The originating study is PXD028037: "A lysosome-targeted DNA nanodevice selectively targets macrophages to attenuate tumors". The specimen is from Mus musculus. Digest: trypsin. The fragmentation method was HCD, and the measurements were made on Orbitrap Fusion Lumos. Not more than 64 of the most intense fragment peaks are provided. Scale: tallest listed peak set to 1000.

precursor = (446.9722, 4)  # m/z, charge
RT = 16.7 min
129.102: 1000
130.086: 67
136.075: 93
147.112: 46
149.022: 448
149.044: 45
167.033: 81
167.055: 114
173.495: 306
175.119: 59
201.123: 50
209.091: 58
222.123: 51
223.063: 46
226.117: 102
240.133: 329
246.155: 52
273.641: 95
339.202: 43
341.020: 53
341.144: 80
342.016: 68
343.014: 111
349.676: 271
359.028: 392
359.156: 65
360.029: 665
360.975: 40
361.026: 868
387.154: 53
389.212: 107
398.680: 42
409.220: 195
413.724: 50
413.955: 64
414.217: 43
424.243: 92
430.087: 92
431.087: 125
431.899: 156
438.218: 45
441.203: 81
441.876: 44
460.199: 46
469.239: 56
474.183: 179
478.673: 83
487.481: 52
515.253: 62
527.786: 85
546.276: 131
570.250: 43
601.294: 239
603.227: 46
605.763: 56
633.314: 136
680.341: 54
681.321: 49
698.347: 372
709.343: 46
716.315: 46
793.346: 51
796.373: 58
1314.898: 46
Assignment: DKDDEKVEKPPDNQK
Probability correct: 99%
PTMs: none; Molecular formula: C74H121N21O30; Backbone bonds with an ion: 9 of 14; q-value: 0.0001; Measured neutral mass: 1783.860 Da; Order not fixed by the main ion series: D1-D3, V7-E8, P11-D12, N13-Q14
Fragment assignments:
- 129.102: y1-H2O
- 130.086: y1-NH3
- 147.112: y1
- 226.117: b2-H2O
- 341.144: b3-H2O
- 349.676: y6²⁺
- 359.156: b3
- 389.212: y3
- 413.724: y7²⁺
- 469.239: y8-H2O²⁺
- 474.183: b4
- 527.786: y9²⁺
- 601.294: y5
- 603.227: b5
- 680.341: y6-H2O
- 681.321: y6-NH3
- 698.347: y6